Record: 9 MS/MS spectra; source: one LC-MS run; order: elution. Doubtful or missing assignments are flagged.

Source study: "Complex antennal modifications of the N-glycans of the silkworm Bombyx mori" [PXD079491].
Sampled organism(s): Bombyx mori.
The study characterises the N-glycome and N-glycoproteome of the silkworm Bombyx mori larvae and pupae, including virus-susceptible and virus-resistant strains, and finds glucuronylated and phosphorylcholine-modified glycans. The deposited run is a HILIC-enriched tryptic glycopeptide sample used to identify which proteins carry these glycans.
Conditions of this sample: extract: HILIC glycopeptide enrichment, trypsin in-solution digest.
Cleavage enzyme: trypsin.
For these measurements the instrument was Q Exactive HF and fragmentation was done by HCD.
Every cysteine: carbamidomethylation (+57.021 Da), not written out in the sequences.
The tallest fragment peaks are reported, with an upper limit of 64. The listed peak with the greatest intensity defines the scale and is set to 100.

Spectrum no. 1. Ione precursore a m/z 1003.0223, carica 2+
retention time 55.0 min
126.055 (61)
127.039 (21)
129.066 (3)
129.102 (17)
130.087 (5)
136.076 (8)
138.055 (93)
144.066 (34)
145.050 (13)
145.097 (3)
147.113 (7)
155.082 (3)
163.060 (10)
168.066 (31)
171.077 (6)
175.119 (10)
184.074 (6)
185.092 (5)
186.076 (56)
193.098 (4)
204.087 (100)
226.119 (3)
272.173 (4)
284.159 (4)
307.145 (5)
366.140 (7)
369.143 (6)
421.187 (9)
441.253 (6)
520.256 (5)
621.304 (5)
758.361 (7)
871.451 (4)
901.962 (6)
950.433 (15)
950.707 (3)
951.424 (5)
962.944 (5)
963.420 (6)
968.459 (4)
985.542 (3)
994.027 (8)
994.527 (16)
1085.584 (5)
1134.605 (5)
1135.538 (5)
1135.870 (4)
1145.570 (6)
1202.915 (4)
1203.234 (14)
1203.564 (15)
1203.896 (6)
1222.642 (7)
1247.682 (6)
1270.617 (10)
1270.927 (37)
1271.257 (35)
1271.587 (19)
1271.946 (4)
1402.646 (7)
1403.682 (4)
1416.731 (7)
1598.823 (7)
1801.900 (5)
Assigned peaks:
mz,ion
147.113,y1 +K
307.145,y2 +C
421.187,y3 +N
520.256,y4 +V
621.304,y5 +T
758.361,y6 +H
871.451,y7 +I
1085.584,y9 +TI
1222.642,y10 +H
1416.731,y12 +GH
901.962,y16 2+
1134.605,b11
1247.682,b12 +I
129.102,y1-H2O
130.087,y1-NH3
185.092,b2-H2O
284.159,b3-H2O
994.027,p-H2O 2+
994.527,p-H2O 2+ isotope
Rank 1: TTVTSVGHHTIIHTVNCK
Confidence: very likely
Share of listed intensity explained: 16% | Cleavages seen: 11 of 17 | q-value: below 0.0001 | Residues the ladder does not order: V3-V6, G7-H8, T10-I11

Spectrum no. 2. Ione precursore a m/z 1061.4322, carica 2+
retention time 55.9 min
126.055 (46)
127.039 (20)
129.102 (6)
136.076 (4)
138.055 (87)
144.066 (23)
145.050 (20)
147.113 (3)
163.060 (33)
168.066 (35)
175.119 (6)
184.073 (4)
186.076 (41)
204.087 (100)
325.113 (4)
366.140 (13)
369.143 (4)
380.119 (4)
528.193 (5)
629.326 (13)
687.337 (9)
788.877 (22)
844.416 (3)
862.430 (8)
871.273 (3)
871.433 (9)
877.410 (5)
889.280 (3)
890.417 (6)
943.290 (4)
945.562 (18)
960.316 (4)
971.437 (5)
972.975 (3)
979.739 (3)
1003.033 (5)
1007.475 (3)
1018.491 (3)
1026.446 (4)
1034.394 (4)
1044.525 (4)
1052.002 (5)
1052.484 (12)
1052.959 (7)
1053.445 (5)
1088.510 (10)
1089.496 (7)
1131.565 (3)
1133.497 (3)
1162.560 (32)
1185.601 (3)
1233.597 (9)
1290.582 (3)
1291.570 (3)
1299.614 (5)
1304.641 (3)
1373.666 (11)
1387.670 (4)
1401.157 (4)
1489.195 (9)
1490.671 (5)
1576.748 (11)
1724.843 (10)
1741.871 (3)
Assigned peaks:
mz,ion
175.119,y1 +R
877.410,y10
1088.510,y12 +PN
1290.582,y14 +SD
1034.394,b9
136.076,imm. Y
Rank 1: (-17.03)-QAYADYHSDPNGGSASAGQSR
Confidence: toss-up

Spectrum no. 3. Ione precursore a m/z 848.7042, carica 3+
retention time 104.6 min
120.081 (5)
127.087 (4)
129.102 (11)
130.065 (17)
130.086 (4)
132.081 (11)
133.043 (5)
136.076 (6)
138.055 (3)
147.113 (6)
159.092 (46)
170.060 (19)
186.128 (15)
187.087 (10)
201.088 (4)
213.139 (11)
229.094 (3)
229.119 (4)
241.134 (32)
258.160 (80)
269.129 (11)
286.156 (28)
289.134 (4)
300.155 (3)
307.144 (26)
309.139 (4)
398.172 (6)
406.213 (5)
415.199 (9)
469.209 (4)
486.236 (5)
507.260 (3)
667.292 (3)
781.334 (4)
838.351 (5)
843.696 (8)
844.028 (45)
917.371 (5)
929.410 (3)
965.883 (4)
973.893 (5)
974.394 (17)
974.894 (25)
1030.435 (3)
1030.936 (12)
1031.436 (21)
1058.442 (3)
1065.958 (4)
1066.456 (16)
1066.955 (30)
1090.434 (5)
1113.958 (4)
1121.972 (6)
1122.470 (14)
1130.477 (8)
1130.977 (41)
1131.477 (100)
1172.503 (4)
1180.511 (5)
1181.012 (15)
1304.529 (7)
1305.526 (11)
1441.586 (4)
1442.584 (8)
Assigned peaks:
mz,ion
147.113,y1 +K
307.144,y2 +C
406.213,y3 +V
507.260,y4 +T
667.292,y5 +C
781.334,y6 +N
286.156,b2 +WV
415.199,b3 +E
486.236,b4 +A
129.102,y1-H2O
130.086,y1-NH3
289.134,y2-H2O
258.160,a2
300.155,int. VEA
120.081,imm. F
133.043,imm. C(cam)
136.076,imm. Y
159.092,imm. W
Rank 1: WVEALNNNYHSQCFNCTVCK
Confidence: very likely
Share of listed intensity explained: 30% | Cleavages seen: 9 of 19 | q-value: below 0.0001 | Residues the ladder does not order: W1-V2, L5-F14

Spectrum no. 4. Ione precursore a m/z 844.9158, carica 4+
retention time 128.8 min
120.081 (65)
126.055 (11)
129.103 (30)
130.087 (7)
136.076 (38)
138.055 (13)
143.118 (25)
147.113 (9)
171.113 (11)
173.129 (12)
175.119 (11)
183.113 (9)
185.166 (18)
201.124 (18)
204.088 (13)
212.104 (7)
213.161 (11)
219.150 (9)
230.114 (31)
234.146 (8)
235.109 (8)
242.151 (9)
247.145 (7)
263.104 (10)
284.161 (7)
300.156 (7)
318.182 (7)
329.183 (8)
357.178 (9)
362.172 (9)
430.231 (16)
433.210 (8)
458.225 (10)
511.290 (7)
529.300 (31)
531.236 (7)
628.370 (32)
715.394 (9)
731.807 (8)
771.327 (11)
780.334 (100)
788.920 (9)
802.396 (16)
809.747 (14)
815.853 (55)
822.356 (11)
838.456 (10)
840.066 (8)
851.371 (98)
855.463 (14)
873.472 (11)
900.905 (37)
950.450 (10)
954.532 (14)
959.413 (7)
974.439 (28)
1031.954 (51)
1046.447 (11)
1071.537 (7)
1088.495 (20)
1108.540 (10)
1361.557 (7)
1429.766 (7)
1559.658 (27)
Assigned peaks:
mz,ion
147.113,y1 +K
234.146,y2 +S
531.236,y4 +CH
822.356,y6 +YQ
959.413,y7 +H
1046.447,y8 +S
1361.557,y11 +GEE
731.807,y12 2+ +T
1559.658,y13 +P
780.334,y13 2+
815.853,y14 2+ +A
851.371,y15 2+ +A
900.905,y16 2+ +V
974.439,y17 2+ +F
1031.954,y18 2+ +D
1088.495,y19 2+ +L
201.124,b2 +VT
430.231,b4 +TQ
529.300,b5 +V
628.370,b6 +V
715.394,b7 +S
873.472,b9 +GT
1429.766,b14
129.103,y1-H2O
130.087,y1-NH3
771.327,y13-H2O 2+
183.113,b2-H2O
284.161,b3-H2O
511.290,b5-H2O
855.463,b9-H2O
954.532,b10-H2O
173.129,a2
143.118,int. VA-CO
171.113,int. VA
212.104,int. TQ-H2O
219.150,int. FV-CO
230.114,int. TQ
235.109,int. DF-CO
242.151,int. QL
247.145,int. FV
263.104,int. DF
318.182,int. FVA
329.183,int. TQV
357.178,int. QLD
362.172,int. DFV
433.210,int. DFVA
458.225,int. TQLD
120.081,imm. F
136.076,imm. Y
Rank 1: VTTQVVSGTVTQLDFVAAPTGEESHYQCHSK
Confidence: near certain
Share of listed intensity explained: 86% | Cleavages seen: 21 of 30 | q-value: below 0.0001 | Residues the ladder does not order: V1-T2, T3-Q4, G8-T9, V10-Q12, G21-E23, Y26-Q27, C28-H29

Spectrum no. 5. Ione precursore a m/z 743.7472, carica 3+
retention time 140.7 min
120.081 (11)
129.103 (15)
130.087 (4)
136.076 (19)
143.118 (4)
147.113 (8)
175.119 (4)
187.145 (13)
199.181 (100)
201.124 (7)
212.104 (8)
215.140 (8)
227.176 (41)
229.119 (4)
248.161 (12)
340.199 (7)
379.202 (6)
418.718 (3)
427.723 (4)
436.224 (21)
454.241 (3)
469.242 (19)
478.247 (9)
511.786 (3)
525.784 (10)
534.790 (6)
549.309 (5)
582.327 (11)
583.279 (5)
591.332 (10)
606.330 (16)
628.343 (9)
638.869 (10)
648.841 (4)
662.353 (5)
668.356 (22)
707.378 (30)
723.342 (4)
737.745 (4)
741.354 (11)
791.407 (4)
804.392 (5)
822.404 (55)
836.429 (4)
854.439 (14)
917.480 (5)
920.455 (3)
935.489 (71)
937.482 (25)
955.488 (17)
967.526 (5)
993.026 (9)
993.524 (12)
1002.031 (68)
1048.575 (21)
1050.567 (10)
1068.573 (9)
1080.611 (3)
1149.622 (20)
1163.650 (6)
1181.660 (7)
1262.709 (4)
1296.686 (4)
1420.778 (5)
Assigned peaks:
mz,ion
147.113,y1 +K
248.161,y2 +T
379.202,y3 +M
436.224,y4 +G
549.309,y5 +I
606.330,y6 +G
707.378,y7 +T
822.404,y8 +D
935.489,y9 +I
1048.575,y10 +I
1149.622,y11 +T
1262.709,y12 +L
1420.778,y14 +GT
1002.031,y19 2+
668.356,y19 3+
227.176,b2 +II
967.526,b9
1080.611,b10 +L
1181.660,b11 +T
591.332,b11 2+
129.103,y1-H2O
130.087,y1-NH3
804.392,y8-H2O
917.480,y9-H2O
993.026,y19-H2O 2+
993.524,y19-NH3 2+
1163.650,b11-H2O
582.327,b11-H2O 2+
638.869,b12-H2O 2+
199.181,a2
737.745,p-H2O 3+
187.145,int. TL-CO
201.124,int. ID-CO
212.104,int. PN
215.140,int. TL
229.119,int. ID
340.199,int. PNK
454.241,int. PNKN
Rank 1: IIPNKNEGTLTIIDTGIGMTK
Confidence: near certain
Share of listed intensity explained: 75% | Cleavages seen: 14 of 20 | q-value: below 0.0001 | Residues the ladder does not order: P3-E7, G8-T9

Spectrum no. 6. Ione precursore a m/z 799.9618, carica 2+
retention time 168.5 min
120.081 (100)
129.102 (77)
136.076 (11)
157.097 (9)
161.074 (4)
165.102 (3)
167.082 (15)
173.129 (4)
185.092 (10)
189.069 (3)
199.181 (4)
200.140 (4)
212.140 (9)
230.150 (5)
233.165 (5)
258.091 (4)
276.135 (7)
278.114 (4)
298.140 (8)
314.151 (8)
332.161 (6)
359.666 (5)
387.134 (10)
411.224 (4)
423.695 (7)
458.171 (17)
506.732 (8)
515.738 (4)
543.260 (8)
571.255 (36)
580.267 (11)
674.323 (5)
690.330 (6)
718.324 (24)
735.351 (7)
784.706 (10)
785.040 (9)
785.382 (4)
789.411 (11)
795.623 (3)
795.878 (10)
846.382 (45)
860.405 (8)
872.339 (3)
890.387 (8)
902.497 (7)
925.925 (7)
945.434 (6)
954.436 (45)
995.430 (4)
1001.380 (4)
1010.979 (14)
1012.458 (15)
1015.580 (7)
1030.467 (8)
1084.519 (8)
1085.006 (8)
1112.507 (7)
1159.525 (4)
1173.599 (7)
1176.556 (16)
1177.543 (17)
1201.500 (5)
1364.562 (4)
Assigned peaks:
mz,ion
789.411,y7
902.497,y8 +I
1015.580,y9 +L
199.181,a2
Rank 1: LIEEVLIGDESLIR
Confidence: toss-up

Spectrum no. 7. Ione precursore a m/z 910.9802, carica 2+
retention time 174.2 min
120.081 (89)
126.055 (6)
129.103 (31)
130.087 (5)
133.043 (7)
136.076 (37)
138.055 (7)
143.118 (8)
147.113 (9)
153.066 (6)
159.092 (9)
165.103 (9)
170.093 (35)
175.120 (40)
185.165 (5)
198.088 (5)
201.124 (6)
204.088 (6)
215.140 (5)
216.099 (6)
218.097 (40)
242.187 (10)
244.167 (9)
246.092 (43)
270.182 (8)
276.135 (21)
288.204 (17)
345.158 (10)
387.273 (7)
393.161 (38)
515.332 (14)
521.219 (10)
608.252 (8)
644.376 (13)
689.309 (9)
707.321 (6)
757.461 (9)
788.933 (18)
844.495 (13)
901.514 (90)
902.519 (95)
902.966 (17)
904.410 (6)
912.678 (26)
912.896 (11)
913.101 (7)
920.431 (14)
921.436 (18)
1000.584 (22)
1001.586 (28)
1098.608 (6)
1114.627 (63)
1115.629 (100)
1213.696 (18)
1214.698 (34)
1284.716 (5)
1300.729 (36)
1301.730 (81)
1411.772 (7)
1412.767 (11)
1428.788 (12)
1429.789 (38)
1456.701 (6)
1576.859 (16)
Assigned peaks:
mz,ion
175.120,y1 +R
288.204,y2 +I
387.273,y3 +V
515.332,y4 +Q
644.376,y5 +E
757.461,y6 +L
844.495,y7 +S
901.514,y8 +G
1000.584,y9 +V
1114.627,y10 +N
1213.696,y11 +V
1300.729,y12 +S
1428.788,y13 +Q
246.092,b2 +NM
393.161,b3 +F
521.219,b4 +Q
608.252,b5 +S
707.321,b6 +V
920.431,b8 +NV
1411.772,y13-NH3
689.309,b6-H2O
218.097,a2
198.088,int. QS-H2O
201.124,int. SL
216.099,int. QS
276.135,int. FQ
120.081,imm. F
902.519,y8 isotope
1412.767,y13-NH3 isotope
Rank 1: NMFQSVNVGSLEQVIR
Confidence: near certain
Share of listed intensity explained: 54% | Cleavages seen: 14 of 15 | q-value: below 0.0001 | Residues the ladder does not order: N1-M2

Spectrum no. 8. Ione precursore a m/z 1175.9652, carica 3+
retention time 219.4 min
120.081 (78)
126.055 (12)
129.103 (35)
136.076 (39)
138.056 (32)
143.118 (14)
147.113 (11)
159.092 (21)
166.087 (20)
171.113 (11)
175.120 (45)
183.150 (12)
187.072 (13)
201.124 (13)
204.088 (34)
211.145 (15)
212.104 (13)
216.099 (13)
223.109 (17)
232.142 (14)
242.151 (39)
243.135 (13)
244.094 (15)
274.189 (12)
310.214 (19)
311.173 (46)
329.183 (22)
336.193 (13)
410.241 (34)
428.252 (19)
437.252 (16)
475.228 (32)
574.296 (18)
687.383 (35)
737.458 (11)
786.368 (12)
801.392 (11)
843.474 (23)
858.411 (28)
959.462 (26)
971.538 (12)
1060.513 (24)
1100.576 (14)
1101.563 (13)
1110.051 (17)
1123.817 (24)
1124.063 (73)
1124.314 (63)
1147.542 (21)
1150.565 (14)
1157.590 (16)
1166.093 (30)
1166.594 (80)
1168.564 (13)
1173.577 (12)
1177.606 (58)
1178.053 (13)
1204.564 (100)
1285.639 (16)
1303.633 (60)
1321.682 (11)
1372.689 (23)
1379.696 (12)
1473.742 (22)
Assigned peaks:
mz,ion
175.120,y1 +R
274.189,y2 +V
437.252,y3 +Y
801.392,y6 +SNY
858.411,y7 +G
959.462,y8 +T
1060.513,y9 +T
1147.542,y10 +S
1204.564,y11 +G
1303.633,y12 +V
1473.742,y14 +GI
242.151,b2 +IQ
329.183,b3 +S
428.252,b4 +V
737.458,b7 +PLV
311.173,b3-H2O
410.241,b4-H2O
143.118,int. IG-CO
171.113,int. IG
183.150,int. PL-CO
211.145,int. PL
216.099,int. QS
243.135,int. LE
244.094,int. DQ
310.214,int. VPL
120.081,imm. F
136.076,imm. Y
Rank 1: IQSVPLVIGQFLEAVDQNTGIVGSTTGSNYYVR
Confidence: very likely
Share of listed intensity explained: 46% | Cleavages seen: 15 of 32 | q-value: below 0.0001 | Residues the ladder does not order: I1-Q2, P5-V7, I8-T19, G20-I21, S28-Y30

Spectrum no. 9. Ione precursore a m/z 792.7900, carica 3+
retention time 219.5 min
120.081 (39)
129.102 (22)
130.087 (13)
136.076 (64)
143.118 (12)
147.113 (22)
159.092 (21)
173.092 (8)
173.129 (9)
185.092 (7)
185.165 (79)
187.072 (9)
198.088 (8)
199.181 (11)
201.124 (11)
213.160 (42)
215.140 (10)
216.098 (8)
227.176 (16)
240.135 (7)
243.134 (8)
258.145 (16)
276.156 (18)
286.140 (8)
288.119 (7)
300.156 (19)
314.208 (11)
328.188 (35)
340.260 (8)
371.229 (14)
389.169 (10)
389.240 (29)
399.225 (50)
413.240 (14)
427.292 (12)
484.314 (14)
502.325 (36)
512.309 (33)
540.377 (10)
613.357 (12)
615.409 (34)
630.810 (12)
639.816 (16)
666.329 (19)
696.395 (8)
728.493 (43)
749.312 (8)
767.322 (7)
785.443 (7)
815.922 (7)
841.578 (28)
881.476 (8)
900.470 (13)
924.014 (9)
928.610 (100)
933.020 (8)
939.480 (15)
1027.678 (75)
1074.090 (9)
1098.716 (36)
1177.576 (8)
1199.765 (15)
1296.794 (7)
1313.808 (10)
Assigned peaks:
mz,ion
147.113,y1 +K
276.156,y2 +E
389.240,y3 +L
502.325,y4 +L
615.409,y5 +L
728.493,y6 +I
841.578,y7 +L
928.610,y8 +S
1027.678,y9 +V
1098.716,y10 +A
1199.765,y11 +T
1313.808,y12 +N
933.020,y17 2+
213.160,b2 +LV
328.188,b3 +D
399.225,b4 +A
512.309,b5 +I
613.357,b6 +T
785.443,b8 +TA
900.470,b9 +D
1177.576,b11 +YN
129.102,y1-H2O
130.087,y1-NH3
258.145,y2-H2O
371.229,y3-H2O
484.314,y4-H2O
924.014,y17-H2O 2+
1074.090,y20-NH3 2+
696.395,b7-H2O
185.165,a2
173.092,int. TA
173.129,int. SL-CO
187.072,int. DA
198.088,int. NT-H2O
199.181,int. LI-CO
201.124,int. SL
215.140,int. IT
216.098,int. NT
227.176,int. LI
243.134,int. LE
286.140,int. VDA
288.119,int. TAD
300.156,int. DAI
314.208,int. SLI
340.260,int. LIL
389.169,int. TTAD
427.292,int. SLIL
136.076,imm. Y
Rank 1: LVDAITTADYNTAVSLILLLEK
Confidence: near certain
Share of listed intensity explained: 84% | Cleavages seen: 19 of 21 | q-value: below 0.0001 | Residues the ladder does not order: L1-V2, T7-A8